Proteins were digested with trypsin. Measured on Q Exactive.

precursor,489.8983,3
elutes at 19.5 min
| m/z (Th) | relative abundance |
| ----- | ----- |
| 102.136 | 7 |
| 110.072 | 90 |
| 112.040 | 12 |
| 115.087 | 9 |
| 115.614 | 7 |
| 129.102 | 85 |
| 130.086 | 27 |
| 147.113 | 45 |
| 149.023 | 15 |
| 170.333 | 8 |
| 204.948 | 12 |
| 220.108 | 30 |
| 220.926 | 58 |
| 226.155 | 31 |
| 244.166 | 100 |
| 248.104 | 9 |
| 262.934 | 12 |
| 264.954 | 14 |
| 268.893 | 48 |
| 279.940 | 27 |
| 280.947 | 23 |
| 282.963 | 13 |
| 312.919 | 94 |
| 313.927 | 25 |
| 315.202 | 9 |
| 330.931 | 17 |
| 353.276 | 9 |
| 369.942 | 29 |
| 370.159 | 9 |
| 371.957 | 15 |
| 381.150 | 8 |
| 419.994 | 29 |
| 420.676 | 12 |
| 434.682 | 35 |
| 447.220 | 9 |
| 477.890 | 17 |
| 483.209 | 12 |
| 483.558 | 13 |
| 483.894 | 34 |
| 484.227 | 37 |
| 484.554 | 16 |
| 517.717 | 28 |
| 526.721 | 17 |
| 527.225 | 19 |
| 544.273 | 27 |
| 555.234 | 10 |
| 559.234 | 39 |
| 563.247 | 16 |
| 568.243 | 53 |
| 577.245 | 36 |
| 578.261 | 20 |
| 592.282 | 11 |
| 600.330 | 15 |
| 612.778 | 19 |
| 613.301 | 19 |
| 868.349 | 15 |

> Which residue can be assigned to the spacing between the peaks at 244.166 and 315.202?
The step is 71.036; alanine (A) has residue mass 71.037 and matches it.

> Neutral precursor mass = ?
Mass (neutral) 1466.673 Da, computed as (m/z − 1.00728) × 3.

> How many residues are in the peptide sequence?
13 amino acid residues.

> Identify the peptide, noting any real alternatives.
  [+42.0106]-SNHSRDEPSTAPK, probability 0.99

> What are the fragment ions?
110.072 is immonium H | 129.102 is y1-H2O | 130.086 is y1-NH3 | 147.113 is y1 | 226.155 is y2-H2O | 244.166 is y2 | 315.202 is y3 | 370.159 is b6^2 | 381.150 is b3 | 434.682 is b7^2 | 483.209 is b8^2 | 483.894 is prec-H2O^3 | 484.227 is prec-NH3^3 | 517.717 is b9-H2O^2 | 526.721 is b9^2 | 527.225 is b9^2 13C | 544.273 is y10^2 | 568.243 is b10-H2O^2 | 577.245 is b10^2 | 600.330 is y6 | 868.349 is b7

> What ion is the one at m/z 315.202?
What appears at m/z 315.202 is y3, namely the last 3 residues (APK), charge 1+.

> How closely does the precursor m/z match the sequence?
Theoretical m/z = 489.8989, thus error = -1.3 ppm.